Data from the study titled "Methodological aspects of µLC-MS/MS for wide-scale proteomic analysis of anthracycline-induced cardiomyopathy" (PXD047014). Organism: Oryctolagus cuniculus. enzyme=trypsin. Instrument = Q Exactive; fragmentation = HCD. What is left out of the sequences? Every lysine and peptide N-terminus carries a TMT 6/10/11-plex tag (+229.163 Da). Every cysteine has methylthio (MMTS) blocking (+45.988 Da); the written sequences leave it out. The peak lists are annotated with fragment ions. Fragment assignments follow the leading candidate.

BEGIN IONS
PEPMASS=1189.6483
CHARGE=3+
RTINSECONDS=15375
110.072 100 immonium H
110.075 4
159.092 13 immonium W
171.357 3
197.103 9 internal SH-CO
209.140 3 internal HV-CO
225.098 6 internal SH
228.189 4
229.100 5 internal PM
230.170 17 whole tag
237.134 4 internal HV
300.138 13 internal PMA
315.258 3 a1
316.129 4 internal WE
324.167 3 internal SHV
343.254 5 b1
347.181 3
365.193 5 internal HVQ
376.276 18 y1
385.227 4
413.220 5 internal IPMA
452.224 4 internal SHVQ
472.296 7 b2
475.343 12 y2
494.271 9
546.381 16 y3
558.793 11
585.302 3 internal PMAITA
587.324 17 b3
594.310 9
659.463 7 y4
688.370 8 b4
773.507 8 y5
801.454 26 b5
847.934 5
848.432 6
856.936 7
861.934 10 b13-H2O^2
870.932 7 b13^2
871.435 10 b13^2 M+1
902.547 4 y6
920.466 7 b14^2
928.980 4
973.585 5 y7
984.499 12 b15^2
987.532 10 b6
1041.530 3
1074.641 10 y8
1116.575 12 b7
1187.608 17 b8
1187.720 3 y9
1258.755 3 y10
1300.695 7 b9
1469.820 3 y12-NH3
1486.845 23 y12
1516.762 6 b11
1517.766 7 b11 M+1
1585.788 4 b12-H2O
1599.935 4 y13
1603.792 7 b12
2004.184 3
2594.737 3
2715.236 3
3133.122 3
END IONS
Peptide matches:
1) LEDTLWEALTDSHVQIPMAITAENLAVK	very high
Chemical formula: C154[13C]8H262N36[15N]2O49S
Mass error: +3.4 ppm
Explained intensity: 86%
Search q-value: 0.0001
Source protein: Acetyl-CoA acyltransferase 2 (ACAA2, A0A5F9C1N1)
Protein's organism: Oryctolagus cuniculus
Measured neutral mass: 3565.923 Da
Stretches of unproven order: T10-D11, P17-M18